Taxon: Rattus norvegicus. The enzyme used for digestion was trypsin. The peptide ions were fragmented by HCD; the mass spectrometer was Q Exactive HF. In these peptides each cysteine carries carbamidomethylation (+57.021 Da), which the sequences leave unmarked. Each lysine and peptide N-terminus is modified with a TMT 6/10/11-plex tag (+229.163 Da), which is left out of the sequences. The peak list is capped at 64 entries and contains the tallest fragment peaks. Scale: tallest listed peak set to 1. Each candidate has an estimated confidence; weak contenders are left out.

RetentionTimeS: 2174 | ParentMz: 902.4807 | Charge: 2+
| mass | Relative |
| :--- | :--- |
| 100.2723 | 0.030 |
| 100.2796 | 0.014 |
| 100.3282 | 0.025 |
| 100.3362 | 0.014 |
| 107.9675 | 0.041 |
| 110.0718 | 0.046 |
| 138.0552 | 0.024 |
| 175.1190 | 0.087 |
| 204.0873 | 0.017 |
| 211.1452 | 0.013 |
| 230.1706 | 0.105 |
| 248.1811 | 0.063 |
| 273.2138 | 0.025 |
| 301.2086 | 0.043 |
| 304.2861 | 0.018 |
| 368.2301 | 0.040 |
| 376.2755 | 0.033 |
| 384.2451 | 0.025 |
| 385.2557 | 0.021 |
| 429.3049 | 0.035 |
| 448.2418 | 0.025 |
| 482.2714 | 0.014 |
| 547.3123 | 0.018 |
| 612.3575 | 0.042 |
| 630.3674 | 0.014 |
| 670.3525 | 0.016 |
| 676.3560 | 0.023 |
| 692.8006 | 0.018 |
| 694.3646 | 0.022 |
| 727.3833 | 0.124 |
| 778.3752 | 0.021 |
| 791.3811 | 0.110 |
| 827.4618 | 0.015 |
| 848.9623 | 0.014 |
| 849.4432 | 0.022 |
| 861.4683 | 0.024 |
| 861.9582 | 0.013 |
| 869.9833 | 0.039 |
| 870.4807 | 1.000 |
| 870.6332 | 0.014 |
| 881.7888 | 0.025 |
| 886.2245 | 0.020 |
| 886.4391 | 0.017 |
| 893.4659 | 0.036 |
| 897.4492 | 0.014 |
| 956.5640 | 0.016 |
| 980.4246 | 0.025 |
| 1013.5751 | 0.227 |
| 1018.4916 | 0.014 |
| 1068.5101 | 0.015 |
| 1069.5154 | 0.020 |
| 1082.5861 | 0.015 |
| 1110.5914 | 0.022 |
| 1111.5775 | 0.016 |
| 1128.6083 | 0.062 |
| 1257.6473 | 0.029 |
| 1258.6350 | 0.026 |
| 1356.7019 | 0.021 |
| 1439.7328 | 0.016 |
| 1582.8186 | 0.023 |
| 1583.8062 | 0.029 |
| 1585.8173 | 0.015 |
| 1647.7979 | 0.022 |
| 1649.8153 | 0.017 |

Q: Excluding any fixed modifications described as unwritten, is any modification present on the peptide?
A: Yes: oxidation on M2 and deamidation on N5.

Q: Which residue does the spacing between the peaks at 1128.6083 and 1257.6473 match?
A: Subtraction gives 129.0390, which matches the residue mass of glutamate (E) (129.0426).

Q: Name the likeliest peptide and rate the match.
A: AM[+15.9949]VEN[+0.9840]GGLVTSNPLR (0.99)

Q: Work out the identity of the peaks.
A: 175.1190 y1, 385.2557 y3, 956.5640 y9, 1013.5751 y10, 1128.6083 y11, 1257.6473 y12, 1356.7019 y13, 301.2086 b1, 448.2418 b2, 547.3123 b3, 676.3560 b4, 791.3811 b5, 368.2301 y3-NH3, 482.2714 y4-NH3, 670.3525 y6-NH3, 1110.5914 y11-H2O, 1111.5775 y11-NH3, 384.2451 b2-CH4SO, 612.3575 b4-CH4SO, 727.3833 b5-CH4SO, 273.2138 a1, 870.4807 precursor-CH4SO(2+), 893.4659 precursor-H2O(2+), 230.1706 whole tag

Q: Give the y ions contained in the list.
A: y1, y3, y9, y10, y11, y12 and y13.